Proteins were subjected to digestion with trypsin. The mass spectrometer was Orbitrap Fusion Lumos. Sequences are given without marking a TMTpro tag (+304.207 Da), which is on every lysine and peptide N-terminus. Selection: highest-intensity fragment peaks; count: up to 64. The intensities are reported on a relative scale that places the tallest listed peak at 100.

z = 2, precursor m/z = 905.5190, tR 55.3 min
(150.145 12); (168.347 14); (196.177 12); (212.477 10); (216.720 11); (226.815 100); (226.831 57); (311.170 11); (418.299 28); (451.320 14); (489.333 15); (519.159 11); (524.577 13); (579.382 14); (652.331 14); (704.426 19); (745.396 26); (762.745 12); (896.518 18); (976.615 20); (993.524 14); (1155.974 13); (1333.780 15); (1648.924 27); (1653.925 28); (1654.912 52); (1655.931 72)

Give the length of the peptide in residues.
Length: 11 residues.

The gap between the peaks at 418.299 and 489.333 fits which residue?
The gap comes to 71.034. The residue that fits is alanine (A), residue mass 71.037.

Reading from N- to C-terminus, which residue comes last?
K, lysine.

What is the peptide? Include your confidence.
1. LAQSLANNDQK [secure, 99%]

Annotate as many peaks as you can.
y1 (451.320), y2 (579.382), y6 (993.524), b1 (418.299), b2 (489.333), b4 (704.426), precursor-18^2 (896.518)

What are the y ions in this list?
y1, y2 and y6.

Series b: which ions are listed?
b1, b2 and b4.

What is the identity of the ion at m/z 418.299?
The ion observed at m/z 418.299 is b1. It represents the first residue (L), charge 1+.

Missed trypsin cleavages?
The peptide contains none.